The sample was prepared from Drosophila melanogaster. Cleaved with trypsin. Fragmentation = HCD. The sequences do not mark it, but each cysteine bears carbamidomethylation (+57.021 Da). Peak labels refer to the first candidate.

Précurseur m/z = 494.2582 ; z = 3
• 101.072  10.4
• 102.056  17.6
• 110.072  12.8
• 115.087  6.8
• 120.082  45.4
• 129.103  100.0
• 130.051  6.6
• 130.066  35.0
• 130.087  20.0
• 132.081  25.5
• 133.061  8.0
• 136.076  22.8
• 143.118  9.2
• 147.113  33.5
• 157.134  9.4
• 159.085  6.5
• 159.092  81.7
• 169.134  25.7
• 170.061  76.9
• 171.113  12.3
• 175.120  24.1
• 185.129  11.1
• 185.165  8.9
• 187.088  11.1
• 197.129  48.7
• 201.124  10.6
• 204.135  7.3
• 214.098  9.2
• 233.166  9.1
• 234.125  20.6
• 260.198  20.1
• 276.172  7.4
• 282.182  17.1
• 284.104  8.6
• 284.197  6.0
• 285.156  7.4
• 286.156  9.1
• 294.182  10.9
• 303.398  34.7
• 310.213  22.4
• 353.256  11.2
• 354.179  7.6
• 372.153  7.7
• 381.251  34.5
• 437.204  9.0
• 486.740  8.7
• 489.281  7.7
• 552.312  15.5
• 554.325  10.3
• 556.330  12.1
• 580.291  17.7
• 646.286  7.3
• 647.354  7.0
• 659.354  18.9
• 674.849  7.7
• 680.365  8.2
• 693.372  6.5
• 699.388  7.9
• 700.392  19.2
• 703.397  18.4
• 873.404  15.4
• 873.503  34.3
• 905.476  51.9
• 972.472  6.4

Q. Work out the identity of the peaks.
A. 129.10 y1-H2O+ | 159.09 immonium W | 905.48 y7+ | 120.08 immonium F | 147.11 y1+ | 136.08 immonium Y | 260.20 y2+ | 130.09 y1-NH3+ | 102.06 immonium E | 101.07 immonium Q | 284.10 b2-NH3+ | 680.37 y5+ | 354.18 internal-PQQ | 646.29 internal-PQQYE

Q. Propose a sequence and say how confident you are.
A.
- WNFKPQQYEIK | almost certain

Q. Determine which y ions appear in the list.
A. y1, y2, y5 and y7.

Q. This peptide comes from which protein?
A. Cytochrome c oxidase assembly protein COX11, mitochondrial (Cox11, Q9VMQ6), residues 122 to 132.

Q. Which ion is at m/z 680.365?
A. The m/z 680.365 peak is y5+, meaning the last 5 residues (QYEIK), charge 1+.